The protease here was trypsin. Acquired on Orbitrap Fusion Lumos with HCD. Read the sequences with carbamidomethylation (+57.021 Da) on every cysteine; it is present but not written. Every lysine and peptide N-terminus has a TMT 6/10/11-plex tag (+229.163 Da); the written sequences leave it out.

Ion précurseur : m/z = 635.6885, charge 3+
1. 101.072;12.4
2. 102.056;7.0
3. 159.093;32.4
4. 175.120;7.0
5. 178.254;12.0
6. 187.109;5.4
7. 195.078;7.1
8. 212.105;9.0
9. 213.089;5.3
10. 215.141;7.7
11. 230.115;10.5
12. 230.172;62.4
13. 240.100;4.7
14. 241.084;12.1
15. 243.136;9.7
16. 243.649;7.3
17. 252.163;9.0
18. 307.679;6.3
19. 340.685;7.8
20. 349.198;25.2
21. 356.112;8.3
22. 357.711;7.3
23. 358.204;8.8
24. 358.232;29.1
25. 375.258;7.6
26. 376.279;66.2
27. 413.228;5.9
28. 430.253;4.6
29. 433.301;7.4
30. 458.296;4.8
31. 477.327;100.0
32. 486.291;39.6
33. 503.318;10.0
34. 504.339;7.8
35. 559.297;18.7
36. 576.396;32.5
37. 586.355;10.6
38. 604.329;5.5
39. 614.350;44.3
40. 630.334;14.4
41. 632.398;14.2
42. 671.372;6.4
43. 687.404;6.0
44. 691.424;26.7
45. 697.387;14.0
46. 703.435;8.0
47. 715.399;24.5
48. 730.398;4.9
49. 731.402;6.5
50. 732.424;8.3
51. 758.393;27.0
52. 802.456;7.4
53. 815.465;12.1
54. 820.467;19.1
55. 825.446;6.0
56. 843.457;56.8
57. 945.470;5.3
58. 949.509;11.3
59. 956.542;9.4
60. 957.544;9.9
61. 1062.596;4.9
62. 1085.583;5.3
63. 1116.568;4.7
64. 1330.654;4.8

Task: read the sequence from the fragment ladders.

Charge 3+ and m/z 635.6885 put the neutral mass of the precursor at 1904.044 Da.

The y series is read from the C-terminus and starts from water plus a proton (19.018):
y1 376.279: +357.261 = K(+229.16)
y2 477.327: +101.048 = T
y3 576.396: +99.069 = V
y4 691.424: +115.028 = D
y5 820.467: +129.043 = E
y6 949.509: +129.042 = E
y7 1062.596: +113.087 = L/I
Delta (MH+ - last y): 842.45 = a gap that this step does not resolve

Stepping through the b ions from the N-terminus, beginning from a proton (1.007):
b1 358.232: +357.225 = Q with the terminal +229.16
b2 486.291: +128.059 = Q
b3 614.350: +128.059 = Q
b4 715.399: +101.049 = T
b5 843.457: +128.058 = Q
b6 956.542: +113.085 = L/I
b7 1085.583: +129.041 = E

The matched sequence, QQQTQLEEDVTK, has a theoretical mass of 1904.026 Da. The steps do not tell L from I, so the letters chosen there are not shown by the ladders.

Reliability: 99%
What each peak is:
- y2, 477.327
- y1, 376.279
- intact tag, 230.172
- b5, 843.457
- b3, 614.350
- b2, 486.291
- y3, 576.396
- b1, 358.232
- y4, 691.424
- b4, 715.399
- y5, 820.467
- b4-H2O, 697.387
- Q immonium, 101.072
- a5, 815.465
- y6, 949.509
- a3, 586.355
- internal QT, 230.115
- b6 13C, 957.544
- internal LE, 243.136
- b6, 956.542
- internal QT-H2O, 212.105
- internal LE-CO, 215.141
- y5-H2O, 802.456
- E immonium, 102.056
- a4, 687.404
- b5-H2O, 825.446
- b7, 1085.583
- y7, 1062.596
- a2, 458.296